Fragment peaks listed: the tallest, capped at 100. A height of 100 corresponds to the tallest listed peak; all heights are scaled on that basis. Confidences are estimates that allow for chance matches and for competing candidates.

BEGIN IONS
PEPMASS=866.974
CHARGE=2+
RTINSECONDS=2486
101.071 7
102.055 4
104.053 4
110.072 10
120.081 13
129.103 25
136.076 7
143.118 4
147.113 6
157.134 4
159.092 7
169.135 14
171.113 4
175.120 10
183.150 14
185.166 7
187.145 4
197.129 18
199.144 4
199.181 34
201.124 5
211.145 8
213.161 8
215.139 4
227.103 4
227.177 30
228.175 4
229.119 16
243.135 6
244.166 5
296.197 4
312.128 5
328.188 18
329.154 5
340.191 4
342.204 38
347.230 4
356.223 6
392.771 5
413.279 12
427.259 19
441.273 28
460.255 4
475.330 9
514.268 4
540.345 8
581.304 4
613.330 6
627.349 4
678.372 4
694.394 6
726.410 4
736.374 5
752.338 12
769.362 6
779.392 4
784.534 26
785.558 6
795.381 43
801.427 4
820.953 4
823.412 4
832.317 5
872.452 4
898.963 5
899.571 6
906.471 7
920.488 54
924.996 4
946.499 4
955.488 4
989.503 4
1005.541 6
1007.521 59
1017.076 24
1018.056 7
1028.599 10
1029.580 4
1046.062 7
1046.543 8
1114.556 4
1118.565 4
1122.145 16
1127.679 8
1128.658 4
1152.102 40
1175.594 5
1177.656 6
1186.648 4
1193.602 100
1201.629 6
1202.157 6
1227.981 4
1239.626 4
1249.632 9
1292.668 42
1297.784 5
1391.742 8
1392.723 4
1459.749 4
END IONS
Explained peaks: {"y_10": 1193.602, "y_9": 1007.521, "y_8": 920.488, "y_11": 1292.668, "b_3": 342.204, "b_4": 441.273, "internal DIVV": 427.259, "internal DIV": 328.188, "b_2": 229.119, "a_4": 413.279, "y_1": 175.120, "y_12": 1391.742, "b_5": 540.345, "Y immonium": 136.076, "W immonium": 159.092, "y_6": 694.394, "a_2": 201.124, "y_10-H2O": 1175.594, "y_14-H2O^2+": 801.427, "y_5": 581.304, "E immonium": 102.055, "internal PEI": 340.191, "y_9-H2O": 989.503}
Top hit: IDIVVWSPEIATYAR (99%)
Mods: none
Chemical formula: C81H125N19O23
Calculated mass: 1731.9196 Da
Intensity explained: 42%
Measured neutral mass: 1731.933 Da
Order not fixed by the main ion series: I1-D2, P8-E9, A11-A14

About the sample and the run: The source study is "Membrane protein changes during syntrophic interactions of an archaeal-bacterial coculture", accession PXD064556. Species listed for the study: Nitratidesulfovibrio vulgaris str. Hildenborough and Methanococcus maripaludis S2. Sample details: material: whole cells; medium: CCMA medium, anaerobic, 37 °C; time: stationary phase. Protein cleavage by trypsin. The spectra come from Orbitrap Exploris 480, and fragmentation was by HCD.